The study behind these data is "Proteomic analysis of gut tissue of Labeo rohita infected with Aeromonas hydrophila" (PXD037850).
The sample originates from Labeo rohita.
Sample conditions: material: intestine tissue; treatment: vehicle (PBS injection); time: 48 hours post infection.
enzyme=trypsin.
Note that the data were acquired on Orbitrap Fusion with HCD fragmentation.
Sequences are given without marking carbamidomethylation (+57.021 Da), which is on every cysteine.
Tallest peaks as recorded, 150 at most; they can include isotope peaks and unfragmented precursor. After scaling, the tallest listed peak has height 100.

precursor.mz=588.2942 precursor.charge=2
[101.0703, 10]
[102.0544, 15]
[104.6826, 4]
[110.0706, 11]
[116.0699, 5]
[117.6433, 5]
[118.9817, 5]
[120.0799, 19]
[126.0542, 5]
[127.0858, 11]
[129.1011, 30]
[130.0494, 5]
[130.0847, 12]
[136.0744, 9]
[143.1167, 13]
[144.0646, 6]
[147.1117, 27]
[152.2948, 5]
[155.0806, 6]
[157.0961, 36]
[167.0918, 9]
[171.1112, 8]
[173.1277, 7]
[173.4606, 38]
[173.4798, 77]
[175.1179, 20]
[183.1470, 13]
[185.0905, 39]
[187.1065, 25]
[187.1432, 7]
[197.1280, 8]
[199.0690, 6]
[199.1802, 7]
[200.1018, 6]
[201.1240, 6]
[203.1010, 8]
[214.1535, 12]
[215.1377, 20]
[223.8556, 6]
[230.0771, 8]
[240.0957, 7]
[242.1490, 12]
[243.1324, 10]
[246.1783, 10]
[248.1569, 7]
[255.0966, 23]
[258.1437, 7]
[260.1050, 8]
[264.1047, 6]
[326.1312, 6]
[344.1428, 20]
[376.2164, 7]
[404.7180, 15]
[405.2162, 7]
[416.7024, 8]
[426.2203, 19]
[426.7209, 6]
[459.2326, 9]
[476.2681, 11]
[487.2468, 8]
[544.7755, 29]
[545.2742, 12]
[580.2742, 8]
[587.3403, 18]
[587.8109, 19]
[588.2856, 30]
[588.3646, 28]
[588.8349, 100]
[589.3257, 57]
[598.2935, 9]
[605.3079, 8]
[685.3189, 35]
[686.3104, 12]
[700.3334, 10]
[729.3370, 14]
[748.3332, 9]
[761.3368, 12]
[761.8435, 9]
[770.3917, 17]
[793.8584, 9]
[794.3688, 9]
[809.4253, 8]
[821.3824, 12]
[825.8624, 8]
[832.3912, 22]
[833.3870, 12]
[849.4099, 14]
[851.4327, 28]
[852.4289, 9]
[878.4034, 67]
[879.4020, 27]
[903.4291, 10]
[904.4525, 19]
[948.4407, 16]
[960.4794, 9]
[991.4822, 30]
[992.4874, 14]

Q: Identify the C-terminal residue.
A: That is lysine (K).

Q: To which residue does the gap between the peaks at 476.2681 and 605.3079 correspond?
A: The separation is 129.0398, consistent with glutamate (E) at residue mass 129.0426.

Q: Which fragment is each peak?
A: y1 +K (147.1117) | y2 +V (246.1783) | y4 +TE (476.2681) | y5 +E (605.3079) | y7 +SE (821.3824) | y8 +G (878.4034) | y9 +L (991.4822) | y10 2+ +P (544.7755) | b2 +SP (185.0905) | y1-H2O (129.1011) | y1-NH3 (130.0847) | y9-H2O 2+ (487.2468) | a2 (157.0961) | prec 2+ (588.2856) | LGS internal (258.1437) | imm. E (102.0544) | y10 2+ 13C (545.2742) | y8 13C (879.4020) | y9 13C (992.4874)

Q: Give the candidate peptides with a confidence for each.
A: SPLGSEETEVK (0.99)

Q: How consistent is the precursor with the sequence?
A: Theoretical m/z 588.2932; mass error +1.8 ppm.

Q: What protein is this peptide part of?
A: Reticulon (ROHU_036998, A0A498M998), residues 145 to 155 (not unique: other genes encoding it, 1).